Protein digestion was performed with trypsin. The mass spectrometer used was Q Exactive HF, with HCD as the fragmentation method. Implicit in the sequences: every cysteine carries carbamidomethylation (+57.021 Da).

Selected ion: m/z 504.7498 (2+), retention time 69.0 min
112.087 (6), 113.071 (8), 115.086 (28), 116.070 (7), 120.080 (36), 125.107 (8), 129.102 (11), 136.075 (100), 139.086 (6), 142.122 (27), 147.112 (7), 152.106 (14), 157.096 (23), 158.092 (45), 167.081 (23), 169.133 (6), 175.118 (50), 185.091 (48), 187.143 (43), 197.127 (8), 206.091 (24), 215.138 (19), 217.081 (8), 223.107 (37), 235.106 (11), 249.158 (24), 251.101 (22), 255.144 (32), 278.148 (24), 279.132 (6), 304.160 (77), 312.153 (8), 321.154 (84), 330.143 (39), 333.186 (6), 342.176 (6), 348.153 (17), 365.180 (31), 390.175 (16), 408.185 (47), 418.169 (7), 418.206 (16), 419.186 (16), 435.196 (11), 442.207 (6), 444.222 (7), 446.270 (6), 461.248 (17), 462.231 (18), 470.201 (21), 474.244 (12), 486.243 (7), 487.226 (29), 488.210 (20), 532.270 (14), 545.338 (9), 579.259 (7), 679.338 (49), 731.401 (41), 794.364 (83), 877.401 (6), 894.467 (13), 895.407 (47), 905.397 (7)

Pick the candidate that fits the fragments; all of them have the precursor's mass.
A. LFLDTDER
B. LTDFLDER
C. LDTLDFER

Result: B, LTDFLDER. A count of matched b and y ions gives 4 for A, 8 for B and 4 for C.

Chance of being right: 90%
Annotated peaks:
112.087  imm R-NH3
120.080  imm F
158.092  y1-NH3
175.118  y1
187.143  a2
197.127  b2-H2O
215.138  b2
304.160  y2
312.153  b3-H2O
419.186  y3
532.270  y4
679.338  y5
794.364  y6
877.401  y7-H2O
895.407  y7